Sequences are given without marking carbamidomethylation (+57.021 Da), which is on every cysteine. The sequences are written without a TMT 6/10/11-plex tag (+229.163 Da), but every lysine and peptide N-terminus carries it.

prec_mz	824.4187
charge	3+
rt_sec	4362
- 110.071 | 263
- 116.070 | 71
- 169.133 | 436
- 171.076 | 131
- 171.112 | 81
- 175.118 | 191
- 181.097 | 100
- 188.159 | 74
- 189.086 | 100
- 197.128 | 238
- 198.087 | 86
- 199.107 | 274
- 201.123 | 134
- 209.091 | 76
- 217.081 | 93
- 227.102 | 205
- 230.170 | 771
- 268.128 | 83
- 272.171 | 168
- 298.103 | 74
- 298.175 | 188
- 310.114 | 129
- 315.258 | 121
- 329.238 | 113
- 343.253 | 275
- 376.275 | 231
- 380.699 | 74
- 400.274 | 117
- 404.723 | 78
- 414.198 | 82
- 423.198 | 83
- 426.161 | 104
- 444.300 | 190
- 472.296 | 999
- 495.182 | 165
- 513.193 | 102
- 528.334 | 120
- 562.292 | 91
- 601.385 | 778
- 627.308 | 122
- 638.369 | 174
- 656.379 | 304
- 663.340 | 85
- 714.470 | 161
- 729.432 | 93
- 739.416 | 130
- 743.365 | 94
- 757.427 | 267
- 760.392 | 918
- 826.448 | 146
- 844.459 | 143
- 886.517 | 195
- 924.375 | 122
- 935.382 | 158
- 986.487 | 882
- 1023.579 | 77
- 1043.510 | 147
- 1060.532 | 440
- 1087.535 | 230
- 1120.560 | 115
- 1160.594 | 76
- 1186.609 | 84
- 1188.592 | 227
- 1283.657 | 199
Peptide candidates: {"LEPSTSTDQPVTPEPTSQATR": "99%"}
Elemental formula: C101[13C]4H172N27[15N]O40; Calculated mass: 2470.2390 Da; Intensity explained: 70%; Source protein: Mediator of DNA damage checkpoint protein 1 (MDC1, Q14676); Residues: 1414-1434; Observed mass: 2470.234 Da; Residues the ladder does not order: P3-S4, T7-D8, P13-E14, S17-T20
Ions assigned: 169.133 [PV-CO internal]; 171.076 [ST-H2O internal]; 171.112 [TP-CO internal]; 175.118 [y1]; 181.097 [TP-H2O internal]; 189.086 [ST internal]; 197.128 [PV internal]; 199.107 [TP internal]; 201.123 [VT internal]; 209.091 [EP-H2O internal]; 217.081 [TD internal]; 227.102 [EP internal]; 230.170 [intact tag]; 298.175 [PVT internal]; 315.258 [a1]; 343.253 [b1]; 380.699 [y7^2+]; 414.198 [PTSQ internal]; 444.300 [a2]; 472.296 [b2]; 562.292 [y5]; 638.369 [b4-H2O]; 656.379 [b4]; 663.340 [y6]; 729.432 [a5]; 739.416 [b5-H2O]; 743.365 [y7-NH3]; 757.427 [b5]; 760.392 [y7]; 826.448 [b6-H2O]; 844.459 [b6]; 986.487 [y9]; 1060.532 [b8]; 1087.535 [y10]; 1160.594 [a9]; 1186.609 [y11]; 1188.592 [b9]; 1283.657 [y12]

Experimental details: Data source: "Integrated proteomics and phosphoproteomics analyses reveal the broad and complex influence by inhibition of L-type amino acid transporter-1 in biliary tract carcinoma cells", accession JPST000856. The biological material was derived from Homo sapiens. Sample conditions: strain: KKU-213; material: biliary tract cancer cells; extract: whole proteome. The digest was prepared with trypsin. Acquisition instrument: Q Exactive.